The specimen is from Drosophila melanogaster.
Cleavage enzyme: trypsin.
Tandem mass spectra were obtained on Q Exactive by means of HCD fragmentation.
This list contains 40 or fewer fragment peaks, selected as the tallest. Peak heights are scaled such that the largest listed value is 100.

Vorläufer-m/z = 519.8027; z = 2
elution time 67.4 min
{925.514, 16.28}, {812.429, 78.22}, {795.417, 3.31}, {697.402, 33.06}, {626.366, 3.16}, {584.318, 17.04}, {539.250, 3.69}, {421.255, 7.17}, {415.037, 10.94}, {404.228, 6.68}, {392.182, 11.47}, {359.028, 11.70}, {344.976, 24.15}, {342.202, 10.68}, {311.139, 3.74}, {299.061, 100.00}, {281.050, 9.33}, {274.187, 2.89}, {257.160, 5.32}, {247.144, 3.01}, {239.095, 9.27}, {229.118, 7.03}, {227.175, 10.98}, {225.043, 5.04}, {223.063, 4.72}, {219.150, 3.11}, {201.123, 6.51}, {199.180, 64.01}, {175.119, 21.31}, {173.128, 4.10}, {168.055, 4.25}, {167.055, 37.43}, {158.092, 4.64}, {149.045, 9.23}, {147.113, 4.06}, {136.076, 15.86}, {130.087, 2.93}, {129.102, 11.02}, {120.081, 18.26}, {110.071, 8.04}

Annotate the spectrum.
120.08 imm. F
136.08 imm. Y
158.09 y1-17
175.12 y1
199.18 a2
201.12 ID-28 internal
219.15 FV-28 internal
227.18 b2
229.12 ID internal
247.14 FV internal
257.16 y2-17
274.19 y2
311.14 YF internal
342.20 b3
392.18 DLY internal
404.23 y3-17
421.26 y3
539.25 DLYF internal
584.32 y4
697.40 y5
812.43 y6
925.51 y7

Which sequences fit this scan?
IIDLYFVR, 99%

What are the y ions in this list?
y1, y2, y3, y4, y5, y6 and y7.

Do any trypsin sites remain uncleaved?
No.

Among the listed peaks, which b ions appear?
b2 and b3.